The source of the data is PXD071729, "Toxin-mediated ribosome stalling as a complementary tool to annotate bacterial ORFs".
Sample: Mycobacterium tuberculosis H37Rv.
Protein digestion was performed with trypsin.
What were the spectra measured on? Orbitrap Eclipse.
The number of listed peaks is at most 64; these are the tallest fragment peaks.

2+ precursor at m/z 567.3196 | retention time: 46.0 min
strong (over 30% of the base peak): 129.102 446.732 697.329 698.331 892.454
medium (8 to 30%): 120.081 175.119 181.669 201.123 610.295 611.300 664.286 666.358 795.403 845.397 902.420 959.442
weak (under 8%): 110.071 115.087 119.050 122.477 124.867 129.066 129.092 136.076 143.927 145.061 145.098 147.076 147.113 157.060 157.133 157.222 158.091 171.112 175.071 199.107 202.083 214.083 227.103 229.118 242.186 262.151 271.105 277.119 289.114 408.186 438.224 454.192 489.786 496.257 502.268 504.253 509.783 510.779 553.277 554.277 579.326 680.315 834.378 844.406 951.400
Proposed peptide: LKPESLYQR
Confidence in the match: confident, 99%
Mods: none
Calculated mass: 1132.6241 Da
Error: +0.5 ppm
Explained intensity: 31%
Source protein: Phosphatidylinositol mannoside acyltransferase (patA, P9WMB5)
Position in protein: 162-170
Assignments: 892.454 y7 | 446.732 y7²⁺ | 666.358 y5 | 175.119 y1 | 795.403 y6 | 510.779 y8²⁺ | 136.076 immonium Y | 242.186 b2 | 502.268 y8-NH3²⁺ | 579.326 y4 | 158.091 y1-NH3